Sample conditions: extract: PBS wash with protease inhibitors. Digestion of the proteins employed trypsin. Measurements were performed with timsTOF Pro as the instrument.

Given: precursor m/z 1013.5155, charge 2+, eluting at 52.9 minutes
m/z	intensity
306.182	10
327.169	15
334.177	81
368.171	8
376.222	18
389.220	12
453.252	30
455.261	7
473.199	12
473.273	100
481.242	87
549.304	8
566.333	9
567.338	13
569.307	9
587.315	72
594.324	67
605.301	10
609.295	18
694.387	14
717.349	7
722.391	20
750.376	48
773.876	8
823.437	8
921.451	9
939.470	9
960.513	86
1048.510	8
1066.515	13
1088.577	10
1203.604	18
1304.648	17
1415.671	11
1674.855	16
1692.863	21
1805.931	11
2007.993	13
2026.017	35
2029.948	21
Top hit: GYIFIQTDQPIYNPTQK [confident, 99%]
PTMs: none; Error: -2.1 ppm; Matched intensity: 83%; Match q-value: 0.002; Precursor neutral mass: 2025.016 Da; Specificity: one end was not made by the enzyme
Fragment matches: 306.182 a3; 327.169 internal-PTQ; 334.177 b3; 376.222 y3; 389.220 internal-FIQ; 453.252 a4; 455.261 y4-H2O; 473.199 internal-QTDQ; 473.273 y4; 481.242 b4; 566.333 a5; 569.307 y5-H2O; 587.315 y5; 594.324 b5; 722.391 b6; 750.376 y6; 823.437 b7; 921.451 b8-NH3; 960.513 y8; 1048.510 b9-H2O; 1066.515 b9; 1088.577 y9; 1203.604 y10; 1304.648 y11; 1415.671 y12-NH3; 1674.855 y14-H2O; 1692.863 y14; 1805.931 y15